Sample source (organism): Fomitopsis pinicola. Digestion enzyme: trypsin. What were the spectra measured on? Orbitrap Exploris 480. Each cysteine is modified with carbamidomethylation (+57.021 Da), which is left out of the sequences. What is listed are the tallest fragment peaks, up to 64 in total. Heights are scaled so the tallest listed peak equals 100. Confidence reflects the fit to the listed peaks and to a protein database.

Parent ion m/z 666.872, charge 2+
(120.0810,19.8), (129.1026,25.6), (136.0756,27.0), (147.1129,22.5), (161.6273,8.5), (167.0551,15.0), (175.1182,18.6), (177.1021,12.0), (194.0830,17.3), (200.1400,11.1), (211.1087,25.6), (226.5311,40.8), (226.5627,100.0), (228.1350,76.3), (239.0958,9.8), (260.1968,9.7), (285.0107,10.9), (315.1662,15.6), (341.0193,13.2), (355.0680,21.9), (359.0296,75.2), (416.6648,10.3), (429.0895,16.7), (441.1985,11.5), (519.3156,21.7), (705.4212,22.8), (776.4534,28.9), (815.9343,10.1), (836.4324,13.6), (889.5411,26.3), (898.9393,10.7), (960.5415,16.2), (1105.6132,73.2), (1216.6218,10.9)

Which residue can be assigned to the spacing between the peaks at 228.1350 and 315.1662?
Difference 87.0312, in line with serine (S) (residue mass 87.0320).

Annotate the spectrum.
y1: 147.1129
y2: 260.1968
y5: 519.3156
y7: 705.4212
y8: 776.4534
y9: 889.5411
y11: 1105.6132
b2: 228.1350
b3: 315.1662
y1-18: 129.1026
b2-17: 211.1087
a2: 200.1400

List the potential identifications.
VQSELASVSTALK, high